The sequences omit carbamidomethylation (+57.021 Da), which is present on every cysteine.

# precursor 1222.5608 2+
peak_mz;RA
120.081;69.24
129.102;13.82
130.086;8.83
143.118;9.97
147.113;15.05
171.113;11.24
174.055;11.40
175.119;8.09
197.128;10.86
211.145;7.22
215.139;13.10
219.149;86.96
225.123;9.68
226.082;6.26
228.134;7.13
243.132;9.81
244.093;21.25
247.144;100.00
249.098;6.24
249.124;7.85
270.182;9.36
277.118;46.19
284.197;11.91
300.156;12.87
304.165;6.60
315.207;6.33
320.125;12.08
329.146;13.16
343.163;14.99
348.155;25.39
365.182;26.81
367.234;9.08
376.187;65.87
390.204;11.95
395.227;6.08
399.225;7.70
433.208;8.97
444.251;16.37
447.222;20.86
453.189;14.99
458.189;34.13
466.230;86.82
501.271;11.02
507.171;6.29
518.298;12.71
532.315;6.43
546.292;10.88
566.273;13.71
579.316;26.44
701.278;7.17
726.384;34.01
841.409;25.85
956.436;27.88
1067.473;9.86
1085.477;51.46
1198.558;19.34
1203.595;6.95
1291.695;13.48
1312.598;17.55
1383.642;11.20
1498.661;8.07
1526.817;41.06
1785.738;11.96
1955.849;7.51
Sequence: VFELGLGDDDANIEDDFITW(diox)K
Match probability: 90%
PTMs: dioxidation on W20; Calculated monoisotopic mass: 2443.1067 Da; Intensity explained: 78%; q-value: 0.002; Neutral mass: 2443.107 Da; Order not shown by the fragments: V1-F2, G7-D9
Assigned peaks: y(1) = 147.113, y(2) = 365.182, y(3) = 466.230, y(4) = 579.316, y(5) = 726.384, y(6) = 841.409, y(7) = 956.436, y(8) = 1085.477, y(9) = 1198.558, y(10) = 1312.598, y(11) = 1383.642, y(12) = 1498.661, y(15) = 1785.738, y(17) = 1955.849, b(2) = 247.144, b(3) = 376.187, b(5) = 546.292, y(1)-18 = 129.102, y(1)-17 = 130.086, y(2)-17 = 348.155, y(8)-18 = 1067.473, a(2) = 219.149, a(5) = 518.298, internal-LG-28 = 143.118, internal-LG = 171.113, internal-IT-18 = 197.128, internal-IT = 215.139, internal-EL-18 = 225.123, internal-NI = 228.134, internal-EL = 243.132, internal-FE-28 = 249.124, internal-FE = 277.118, internal-LGL = 284.197, internal-ELG = 300.156, internal-TW(diox) = 320.125, internal-GLGD = 343.163, internal-FEL = 390.204, internal-ITW(diox) = 433.208, internal-FELG = 447.222, internal-EDDF = 507.171, imm. F = 120.081

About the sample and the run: The study covers Spodoptera frugiperda and Trichoplusia ni. Recorded for this sample: strain: Sf21; material: cells; extract: tryptic peptides, high pH reversed-phase prefractionated; method: MaxQuant Andromeda peak list, HCD FTMS. Proteolysis: trypsin. Multiply charged fragments may be listed at their singly charged m/z, since the data were charge-deconvoluted.